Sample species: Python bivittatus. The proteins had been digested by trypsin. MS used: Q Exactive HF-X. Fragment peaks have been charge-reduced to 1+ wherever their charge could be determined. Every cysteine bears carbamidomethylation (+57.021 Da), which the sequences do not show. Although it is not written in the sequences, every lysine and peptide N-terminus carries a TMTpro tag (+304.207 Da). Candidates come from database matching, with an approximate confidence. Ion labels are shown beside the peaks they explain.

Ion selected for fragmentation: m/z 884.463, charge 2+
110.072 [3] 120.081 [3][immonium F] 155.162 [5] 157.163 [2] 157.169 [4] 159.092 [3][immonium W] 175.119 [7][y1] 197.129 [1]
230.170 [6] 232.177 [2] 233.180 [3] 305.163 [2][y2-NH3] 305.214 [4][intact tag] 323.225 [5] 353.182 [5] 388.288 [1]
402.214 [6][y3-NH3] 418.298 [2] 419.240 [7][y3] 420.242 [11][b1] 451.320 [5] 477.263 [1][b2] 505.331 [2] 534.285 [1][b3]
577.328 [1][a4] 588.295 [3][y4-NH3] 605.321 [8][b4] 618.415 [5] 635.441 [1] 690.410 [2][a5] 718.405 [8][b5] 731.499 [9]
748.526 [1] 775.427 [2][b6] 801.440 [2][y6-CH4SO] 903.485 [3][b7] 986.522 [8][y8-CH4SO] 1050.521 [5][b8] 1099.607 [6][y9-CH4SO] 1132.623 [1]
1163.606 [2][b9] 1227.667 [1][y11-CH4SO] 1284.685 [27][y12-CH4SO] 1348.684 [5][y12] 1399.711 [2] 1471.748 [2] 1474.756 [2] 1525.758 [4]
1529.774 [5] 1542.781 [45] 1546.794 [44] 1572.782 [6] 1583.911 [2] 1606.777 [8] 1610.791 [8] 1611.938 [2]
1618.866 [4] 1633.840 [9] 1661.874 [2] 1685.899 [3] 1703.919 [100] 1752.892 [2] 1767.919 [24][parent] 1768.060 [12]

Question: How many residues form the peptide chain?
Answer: 13 amino acid residues.

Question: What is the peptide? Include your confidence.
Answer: DGGAIGQM[Oxidation]LWPFR
Match confidence: near certain

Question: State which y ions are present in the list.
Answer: y1, y3 and y12.

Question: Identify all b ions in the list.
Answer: b1, b2, b3, b4, b5, b6, b7, b8 and b9.

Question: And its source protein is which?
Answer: Epimerase family protein SDR39U1 (SDR39U1, A0A9F2R8B3), residues 164 to 176.